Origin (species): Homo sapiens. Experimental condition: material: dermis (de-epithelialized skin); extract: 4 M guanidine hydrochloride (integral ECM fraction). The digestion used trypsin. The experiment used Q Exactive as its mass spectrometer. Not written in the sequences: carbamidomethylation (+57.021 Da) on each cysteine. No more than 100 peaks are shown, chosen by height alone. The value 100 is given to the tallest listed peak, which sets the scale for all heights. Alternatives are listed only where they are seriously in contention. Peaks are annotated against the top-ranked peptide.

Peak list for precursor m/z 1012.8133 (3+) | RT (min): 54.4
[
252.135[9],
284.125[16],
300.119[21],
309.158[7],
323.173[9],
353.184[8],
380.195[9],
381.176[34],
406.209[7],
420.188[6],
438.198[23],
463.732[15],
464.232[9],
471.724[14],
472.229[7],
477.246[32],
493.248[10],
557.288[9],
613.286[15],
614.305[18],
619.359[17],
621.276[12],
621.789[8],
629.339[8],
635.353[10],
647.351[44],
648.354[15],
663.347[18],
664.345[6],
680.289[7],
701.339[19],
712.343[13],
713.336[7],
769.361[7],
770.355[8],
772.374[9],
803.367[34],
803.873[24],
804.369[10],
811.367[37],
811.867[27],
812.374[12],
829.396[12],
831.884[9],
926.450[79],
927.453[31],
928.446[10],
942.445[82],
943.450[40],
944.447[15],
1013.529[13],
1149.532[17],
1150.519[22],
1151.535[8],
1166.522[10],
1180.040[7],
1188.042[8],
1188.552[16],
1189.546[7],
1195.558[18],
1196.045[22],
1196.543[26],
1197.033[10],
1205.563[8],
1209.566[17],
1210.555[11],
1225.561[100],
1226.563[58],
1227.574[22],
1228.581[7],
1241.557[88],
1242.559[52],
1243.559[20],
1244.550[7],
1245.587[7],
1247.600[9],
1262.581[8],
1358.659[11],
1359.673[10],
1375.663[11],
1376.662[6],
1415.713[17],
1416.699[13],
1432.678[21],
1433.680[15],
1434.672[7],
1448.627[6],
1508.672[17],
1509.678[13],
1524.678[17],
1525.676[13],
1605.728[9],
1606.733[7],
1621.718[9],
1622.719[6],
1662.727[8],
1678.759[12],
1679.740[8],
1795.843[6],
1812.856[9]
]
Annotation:
m/z 557.288: y5
m/z 614.305: y6 +G
m/z 701.339: y7 +S
m/z 772.374: y8 +A
m/z 829.396: y9 +G
m/z 942.445: y10 +P(ox)
m/z 471.724: y10^2
m/z 1225.561: y13 +PGE
m/z 613.286: y13^2
m/z 1524.678: y16 +P(ox)GE
m/z 1621.718: y17 +P
m/z 811.367: y17^2
m/z 1678.759: y18 +G
m/z 1195.558: y25^2
m/z 647.351: b8
m/z 1358.659: b15
m/z 1415.713: b16 +G
m/z 629.339: b8-H2O
m/z 619.359: a8
m/z 252.135: internal PGP
m/z 284.125: internal GEP
m/z 300.119: internal P(ox)GE
m/z 309.158: internal GPPG
m/z 323.173: internal PPGA
m/z 380.195: internal PGPQ
m/z 406.209: internal PGPPG
m/z 477.246: internal PGPPGA
m/z 472.229: y10^2 iso1
m/z 648.354: b8 iso1
m/z 811.867: y17^2 iso1
m/z 812.374: y17^2 iso2
m/z 943.450: y10 iso1
m/z 944.447: y10 iso2
m/z 1226.563: y13 iso1
m/z 1227.574: y13 iso2
m/z 1228.581: y13 iso3
m/z 1359.673: b15 iso1
m/z 1525.676: y16 iso1
m/z 1622.719: y17 iso1
Likeliest peptide: GLPGPPGAPGPQGFQGPP(ox)GEPGEP(ox)GASGPMGPR, 60%; alternatively GLPGPPGAPGPQGFQGP(ox)PGEPGEP(ox)GASGPMGPR, 15%
Too few site-determining ions to place the modification firmly.
Observed mass: 3035.418 Da